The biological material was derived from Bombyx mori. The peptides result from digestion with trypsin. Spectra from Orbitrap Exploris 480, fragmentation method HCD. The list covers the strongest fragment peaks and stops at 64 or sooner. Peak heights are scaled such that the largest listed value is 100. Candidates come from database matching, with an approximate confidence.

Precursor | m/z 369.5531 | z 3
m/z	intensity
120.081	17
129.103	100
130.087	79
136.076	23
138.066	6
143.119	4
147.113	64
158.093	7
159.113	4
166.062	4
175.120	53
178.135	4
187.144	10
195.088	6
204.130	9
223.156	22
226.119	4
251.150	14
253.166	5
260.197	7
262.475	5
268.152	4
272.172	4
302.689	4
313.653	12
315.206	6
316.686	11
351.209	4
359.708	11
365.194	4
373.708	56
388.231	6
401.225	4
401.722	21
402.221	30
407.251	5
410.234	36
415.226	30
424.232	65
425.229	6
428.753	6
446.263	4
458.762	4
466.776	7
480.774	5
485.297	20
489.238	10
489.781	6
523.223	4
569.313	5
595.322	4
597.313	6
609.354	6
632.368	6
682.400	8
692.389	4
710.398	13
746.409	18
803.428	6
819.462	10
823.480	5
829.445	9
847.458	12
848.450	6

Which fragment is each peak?
147.113 y1
260.197 y2
428.753 y7 2+
485.297 y8 2+
251.150 b2
407.251 b3
204.130 b3 2+
632.368 b5
316.686 b5 2+
746.409 b6
373.708 b6 2+
847.458 b7
424.232 b7 2+
480.774 b8 2+
129.103 y1-H2O
130.087 y1-NH3
365.194 b6-NH3 2+
829.445 b7-H2O
415.226 b7-H2O 2+
223.156 a2
819.462 a7
226.119 internal-PQ

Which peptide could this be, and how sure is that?
1) HIRPQNTLK	99%

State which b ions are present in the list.
b2, b3, b5, b6, b7 and b8.

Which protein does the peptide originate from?
Hemolin (A0A8R2R804), residues 2851 to 2859; number of other genes with the same peptide: 9.

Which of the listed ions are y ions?
y1, y2, y7 and y8.

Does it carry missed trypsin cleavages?
The peptide contains none.